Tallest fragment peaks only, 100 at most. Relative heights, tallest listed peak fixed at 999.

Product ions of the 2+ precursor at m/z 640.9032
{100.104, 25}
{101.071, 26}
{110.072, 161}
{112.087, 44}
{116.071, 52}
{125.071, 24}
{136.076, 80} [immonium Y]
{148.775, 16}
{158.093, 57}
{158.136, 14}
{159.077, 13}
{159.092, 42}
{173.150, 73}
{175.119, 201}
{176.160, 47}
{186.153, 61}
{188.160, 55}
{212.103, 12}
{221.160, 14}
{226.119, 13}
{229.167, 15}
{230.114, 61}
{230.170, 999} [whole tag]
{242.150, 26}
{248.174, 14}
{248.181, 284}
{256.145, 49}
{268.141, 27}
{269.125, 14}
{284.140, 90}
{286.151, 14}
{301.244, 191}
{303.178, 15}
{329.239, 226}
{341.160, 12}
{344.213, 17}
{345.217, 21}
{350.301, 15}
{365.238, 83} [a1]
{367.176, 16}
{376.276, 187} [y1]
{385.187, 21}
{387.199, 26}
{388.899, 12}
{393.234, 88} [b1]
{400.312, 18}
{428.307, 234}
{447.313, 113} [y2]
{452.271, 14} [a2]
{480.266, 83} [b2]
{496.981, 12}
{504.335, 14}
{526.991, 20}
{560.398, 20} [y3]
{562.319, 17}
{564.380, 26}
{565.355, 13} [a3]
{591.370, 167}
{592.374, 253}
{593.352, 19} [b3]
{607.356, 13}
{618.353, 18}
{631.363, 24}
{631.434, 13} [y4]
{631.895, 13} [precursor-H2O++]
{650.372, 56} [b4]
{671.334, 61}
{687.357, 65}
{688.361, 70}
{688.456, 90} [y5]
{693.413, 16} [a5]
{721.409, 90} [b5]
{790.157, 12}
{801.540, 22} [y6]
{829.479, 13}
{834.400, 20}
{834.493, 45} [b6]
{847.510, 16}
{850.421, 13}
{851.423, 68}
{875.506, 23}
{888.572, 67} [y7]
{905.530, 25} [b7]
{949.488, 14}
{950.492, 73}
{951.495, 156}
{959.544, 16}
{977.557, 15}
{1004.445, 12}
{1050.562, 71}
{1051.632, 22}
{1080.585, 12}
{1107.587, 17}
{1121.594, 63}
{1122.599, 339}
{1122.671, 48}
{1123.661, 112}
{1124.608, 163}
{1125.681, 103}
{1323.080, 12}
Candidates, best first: {"[TMT6plex]-YSIGALAK[TMT6plex]": 0.99}
Molecular formula: C54[13C]8H103N11[15N]2O15
Calculated monoisotopic mass: 1279.7906 Da
Precursor mass error: +1.0 ppm
Bonds covered: 7 of 7
Source protein: Myosin-6 (Myh6, Q02566)
Precursor neutral mass: 1279.792 Da
Peptide ends: one end was not made by the enzyme
Residues the ladder does not order: none

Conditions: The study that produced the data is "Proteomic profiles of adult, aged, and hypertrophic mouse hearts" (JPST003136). The sample originates from Mus musculus. Recorded for this sample: strain: C57BL/6J; material: heart left ventricle. The digesting enzyme was trypsin. Instrument used: Q Exactive. Fragmentation used: HCD.